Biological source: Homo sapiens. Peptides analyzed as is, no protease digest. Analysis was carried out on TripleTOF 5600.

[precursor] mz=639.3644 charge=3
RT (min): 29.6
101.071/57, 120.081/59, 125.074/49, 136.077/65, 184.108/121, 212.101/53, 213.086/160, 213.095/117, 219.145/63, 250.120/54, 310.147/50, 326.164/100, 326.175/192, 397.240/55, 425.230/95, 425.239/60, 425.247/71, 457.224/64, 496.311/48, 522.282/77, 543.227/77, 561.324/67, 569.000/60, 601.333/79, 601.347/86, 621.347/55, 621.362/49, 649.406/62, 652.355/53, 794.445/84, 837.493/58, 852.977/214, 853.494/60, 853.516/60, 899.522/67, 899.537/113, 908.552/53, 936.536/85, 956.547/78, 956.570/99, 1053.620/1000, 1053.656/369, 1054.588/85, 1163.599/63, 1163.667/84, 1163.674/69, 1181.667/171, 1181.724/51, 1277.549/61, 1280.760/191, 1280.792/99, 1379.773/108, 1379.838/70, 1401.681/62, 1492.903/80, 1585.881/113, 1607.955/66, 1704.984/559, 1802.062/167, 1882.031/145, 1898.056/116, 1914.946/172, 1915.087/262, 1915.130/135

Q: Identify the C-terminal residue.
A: Valine [V].

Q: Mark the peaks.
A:
mz,ion
649.406,y5
899.537,y7 +HI
956.570,y8 +G
1053.620,y9 +P
1181.667,y10 +Q
1280.760,y11 +V
1379.838,y12 +V
1492.903,y13 +I
1607.955,y14 +D
1704.984,y15 +P
852.977,y15++
569.000,y15+++
1802.062,y16 +P
601.347,y16+++
212.101,b2 +NP
184.108,a2
213.086,internal PD
425.239,internal PDIV
561.324,internal PGHIR
621.362,internal PPDIVV
101.071,immonium Q
136.077,immonium Y

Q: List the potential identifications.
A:
1) NPPDIVVQPGHIRLYVV, 99%